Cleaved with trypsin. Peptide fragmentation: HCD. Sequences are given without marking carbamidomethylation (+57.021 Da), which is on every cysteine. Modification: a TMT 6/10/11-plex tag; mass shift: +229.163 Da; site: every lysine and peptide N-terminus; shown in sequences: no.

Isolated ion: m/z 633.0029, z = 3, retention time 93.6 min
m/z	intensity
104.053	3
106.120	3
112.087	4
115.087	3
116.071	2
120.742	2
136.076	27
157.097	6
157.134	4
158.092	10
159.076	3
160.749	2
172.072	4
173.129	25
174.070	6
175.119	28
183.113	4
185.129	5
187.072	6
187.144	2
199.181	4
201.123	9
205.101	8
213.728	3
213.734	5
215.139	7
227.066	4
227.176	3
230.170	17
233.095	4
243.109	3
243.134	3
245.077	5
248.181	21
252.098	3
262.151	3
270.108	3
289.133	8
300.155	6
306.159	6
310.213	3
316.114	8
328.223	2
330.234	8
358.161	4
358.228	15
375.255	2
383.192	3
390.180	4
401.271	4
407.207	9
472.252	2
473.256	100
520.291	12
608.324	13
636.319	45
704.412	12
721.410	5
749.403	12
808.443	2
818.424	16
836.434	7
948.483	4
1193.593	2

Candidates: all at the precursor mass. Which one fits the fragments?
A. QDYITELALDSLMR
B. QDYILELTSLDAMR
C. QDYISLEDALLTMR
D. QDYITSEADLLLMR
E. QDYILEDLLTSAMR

C = QDYISLEDALLTMR.

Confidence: 0.99
Labelled peaks:
mz,ion
104.053,imm(M)
112.087,imm(R-NH3)
136.076,imm(Y)
157.134,internal AL-CO
158.092,y1-NH3
159.076,internal DA-CO
173.129,internal IS-CO
175.119,y1
183.113,internal IS-H2O
185.129,internal AL
187.072,internal DA
187.144,internal LT-CO
199.181,internal LL-CO
201.123,internal IS
205.101,internal TM-CO
215.139,internal LT
227.066,internal ED-H2O
227.176,internal LL
230.170,intact tag
233.095,internal TM
243.134,internal LE
245.077,internal ED
289.133,y2-NH3
300.155,internal DAL
306.159,y2
310.213,internal LLT-H2O
316.114,internal EDA
328.223,internal LLT
330.234,a1
358.161,internal LED
358.228,b1
390.180,y3-NH3
407.207,y3
473.256,b2
520.291,y4
608.324,a3
636.319,b3
704.412,y6
721.410,a4
749.403,b4
808.443,a5
818.424,b5-H2O
836.434,b5
948.483,y8
1193.593,b8